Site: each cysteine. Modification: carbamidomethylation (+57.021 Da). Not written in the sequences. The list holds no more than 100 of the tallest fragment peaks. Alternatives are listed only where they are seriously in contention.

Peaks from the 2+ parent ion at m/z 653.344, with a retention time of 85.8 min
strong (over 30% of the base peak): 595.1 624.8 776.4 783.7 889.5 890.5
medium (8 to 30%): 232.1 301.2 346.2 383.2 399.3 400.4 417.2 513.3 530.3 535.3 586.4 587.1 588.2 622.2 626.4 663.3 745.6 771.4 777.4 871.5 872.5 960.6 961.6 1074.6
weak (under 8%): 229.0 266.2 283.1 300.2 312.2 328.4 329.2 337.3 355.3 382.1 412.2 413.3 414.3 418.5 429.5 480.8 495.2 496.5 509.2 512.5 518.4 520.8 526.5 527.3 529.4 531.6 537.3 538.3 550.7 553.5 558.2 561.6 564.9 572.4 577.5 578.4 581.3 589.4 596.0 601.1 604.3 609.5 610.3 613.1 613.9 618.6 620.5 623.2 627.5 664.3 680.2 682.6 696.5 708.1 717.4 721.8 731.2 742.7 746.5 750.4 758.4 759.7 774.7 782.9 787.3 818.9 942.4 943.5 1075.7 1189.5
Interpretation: DGKSFQLLANNV [confident, 99%]
Mods: none | Elemental formula: C57H92N16O19 | Theoretical neutral mass: 1304.6725 Da | Bonds covered: 8 of 11 | Protein match: Small ribosomal subunit protein uS13A (rps1801, P0CT66) | Position in protein: 92-103 | Measured neutral mass: 1304.673 Da | Order not shown by the fragments: D1-K3, S4-F5
Assignments: 889.5 b8, 595.1 b11^2, 776.4 b7, 890.5 b8 M+1, 960.6 b9, 417.2 y4, 530.3 y5, 777.4 b7 M+1, 961.6 b9 M+1, 663.3 b6, 346.2 y3, 513.3 y5-NH3, 626.4 y6-NH3, 771.4 y7, 399.3 y4-H2O, 1074.6 b10, 301.2 b3, 535.3 b5, 872.5 b8-NH3, 871.5 b8-H2O, 232.1 y2, 758.4 b7-H2O, 329.2 y3-NH3, 283.1 b3-H2O, 664.3 b6 M+1, 943.5 b9-NH3, 1075.7 b10 M+1

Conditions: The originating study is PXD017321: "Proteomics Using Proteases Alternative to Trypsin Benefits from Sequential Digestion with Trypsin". The sample originates from Schizosaccharomyces pombe OY26. Recorded for this sample: strain: oy26; material: whole cell lysate; extract: in-gel digest with AspN. Protease: Asp-N. Fragment spectra were generated by CID and measured on LTQ Orbitrap Elite. The fragment scans are low resolution (about ±0.5 m/z).